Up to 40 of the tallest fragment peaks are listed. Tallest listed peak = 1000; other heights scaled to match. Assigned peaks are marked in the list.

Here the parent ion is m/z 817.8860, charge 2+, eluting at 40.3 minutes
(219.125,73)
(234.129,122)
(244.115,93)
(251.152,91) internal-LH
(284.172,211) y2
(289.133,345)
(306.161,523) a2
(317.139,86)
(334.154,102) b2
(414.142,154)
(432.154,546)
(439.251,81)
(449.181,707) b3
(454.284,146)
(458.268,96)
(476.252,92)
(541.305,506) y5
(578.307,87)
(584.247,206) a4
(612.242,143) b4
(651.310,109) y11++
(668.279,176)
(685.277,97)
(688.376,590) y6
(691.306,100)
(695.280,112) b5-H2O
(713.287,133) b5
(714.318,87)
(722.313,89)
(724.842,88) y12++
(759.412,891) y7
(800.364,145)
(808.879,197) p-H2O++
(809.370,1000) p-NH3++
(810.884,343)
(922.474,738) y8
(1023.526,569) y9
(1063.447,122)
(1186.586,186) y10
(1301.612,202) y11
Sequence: WFDYTYAFSGLHK (confident)
Modifications: none
Formula: C81H103N17O20
Error: +0.6 ppm
Share of listed intensity explained: 70%
Backbone bonds with an ion: 9 of 12
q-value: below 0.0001
Residues the ladder does not order: S9-L11, H12-K13

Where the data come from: Organism: Flavobacterium sp. F52. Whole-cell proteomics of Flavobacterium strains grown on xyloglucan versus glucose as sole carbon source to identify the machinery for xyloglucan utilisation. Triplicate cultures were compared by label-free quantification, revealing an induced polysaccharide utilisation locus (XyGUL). The sample: strain: DSM2064 (UW101); material: whole cells; medium: minimal A medium with glucose. Protease for the digest: trypsin. Data were collected on Orbitrap Fusion.